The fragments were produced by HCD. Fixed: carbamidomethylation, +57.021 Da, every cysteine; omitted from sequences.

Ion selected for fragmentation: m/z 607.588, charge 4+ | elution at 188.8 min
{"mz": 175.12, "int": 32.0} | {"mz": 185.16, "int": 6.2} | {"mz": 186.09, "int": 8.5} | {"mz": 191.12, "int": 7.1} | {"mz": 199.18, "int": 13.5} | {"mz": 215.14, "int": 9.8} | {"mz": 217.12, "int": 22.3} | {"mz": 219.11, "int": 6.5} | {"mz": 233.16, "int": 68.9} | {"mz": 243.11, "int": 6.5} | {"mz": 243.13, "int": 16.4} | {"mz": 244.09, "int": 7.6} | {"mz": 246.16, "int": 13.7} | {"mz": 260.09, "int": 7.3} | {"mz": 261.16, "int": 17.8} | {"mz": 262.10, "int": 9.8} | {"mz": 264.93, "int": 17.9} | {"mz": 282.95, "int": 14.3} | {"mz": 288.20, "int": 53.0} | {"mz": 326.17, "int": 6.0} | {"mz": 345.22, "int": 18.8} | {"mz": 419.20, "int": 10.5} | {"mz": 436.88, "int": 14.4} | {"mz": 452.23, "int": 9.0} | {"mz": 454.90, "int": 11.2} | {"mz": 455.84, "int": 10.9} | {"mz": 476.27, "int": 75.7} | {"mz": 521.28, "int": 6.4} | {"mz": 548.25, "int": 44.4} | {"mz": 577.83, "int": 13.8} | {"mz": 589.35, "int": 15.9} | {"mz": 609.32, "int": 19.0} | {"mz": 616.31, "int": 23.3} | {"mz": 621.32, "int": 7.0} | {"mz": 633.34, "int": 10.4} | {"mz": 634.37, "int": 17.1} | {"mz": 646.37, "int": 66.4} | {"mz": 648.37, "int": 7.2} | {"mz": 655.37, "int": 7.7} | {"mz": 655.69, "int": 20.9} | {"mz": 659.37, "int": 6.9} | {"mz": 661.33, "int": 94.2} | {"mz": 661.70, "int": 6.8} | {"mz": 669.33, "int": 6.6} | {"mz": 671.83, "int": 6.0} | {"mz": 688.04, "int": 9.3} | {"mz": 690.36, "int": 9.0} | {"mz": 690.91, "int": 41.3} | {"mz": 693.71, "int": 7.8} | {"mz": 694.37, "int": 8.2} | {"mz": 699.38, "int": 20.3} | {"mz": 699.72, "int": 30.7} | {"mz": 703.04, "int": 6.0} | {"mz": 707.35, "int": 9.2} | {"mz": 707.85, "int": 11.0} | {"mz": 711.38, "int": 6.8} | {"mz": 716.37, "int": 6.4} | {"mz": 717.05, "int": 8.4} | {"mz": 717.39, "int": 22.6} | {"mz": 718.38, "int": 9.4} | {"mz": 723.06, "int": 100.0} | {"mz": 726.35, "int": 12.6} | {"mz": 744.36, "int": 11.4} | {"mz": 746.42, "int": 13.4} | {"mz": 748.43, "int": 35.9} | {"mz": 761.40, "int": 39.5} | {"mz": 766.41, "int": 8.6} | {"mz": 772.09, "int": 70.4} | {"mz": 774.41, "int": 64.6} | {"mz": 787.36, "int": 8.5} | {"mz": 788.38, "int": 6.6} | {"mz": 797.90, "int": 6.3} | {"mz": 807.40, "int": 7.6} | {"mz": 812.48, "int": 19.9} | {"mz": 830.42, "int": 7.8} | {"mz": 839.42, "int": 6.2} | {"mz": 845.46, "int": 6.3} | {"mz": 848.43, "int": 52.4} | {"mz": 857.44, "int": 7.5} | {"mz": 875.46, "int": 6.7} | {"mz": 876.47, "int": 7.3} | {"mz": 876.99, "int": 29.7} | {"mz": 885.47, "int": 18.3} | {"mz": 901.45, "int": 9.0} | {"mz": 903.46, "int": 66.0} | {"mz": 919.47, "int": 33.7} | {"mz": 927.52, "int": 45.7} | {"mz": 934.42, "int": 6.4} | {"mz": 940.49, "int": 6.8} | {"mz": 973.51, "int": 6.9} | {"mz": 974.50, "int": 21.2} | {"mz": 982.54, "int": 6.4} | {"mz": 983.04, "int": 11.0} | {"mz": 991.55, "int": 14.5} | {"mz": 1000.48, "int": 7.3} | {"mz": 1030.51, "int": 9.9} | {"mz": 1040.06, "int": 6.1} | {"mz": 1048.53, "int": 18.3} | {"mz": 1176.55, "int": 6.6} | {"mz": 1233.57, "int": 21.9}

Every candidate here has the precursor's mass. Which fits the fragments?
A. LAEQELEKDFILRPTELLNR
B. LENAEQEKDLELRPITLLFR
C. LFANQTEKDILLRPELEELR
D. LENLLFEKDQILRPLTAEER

(C)
Matched b and y fragment ions: 2 for A, 4 for B, 17 for C and 4 for D.

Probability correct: 0.99
Assignments: y1 175.12; y2 288.20; y5 659.37; y7 885.47; y8(2+) 521.28; y9(2+) 577.83; y10(2+) 634.37; y11(2+) 690.91; y12(2+) 748.43; y13(2+) 812.48; y14(2+) 876.99; y15(2+) 927.52; y16(2+) 991.55; y17(3+) 699.38; y18(3+) 723.06; y19(3+) 772.09; b2 261.16; y16-H2O(2+) 982.54; y16-NH3(2+) 983.04; y17-NH3(2+) 1040.06; b7-NH3 787.36; b15-NH3(2+) 876.47; a2 233.16; y17(3+) iso1 699.72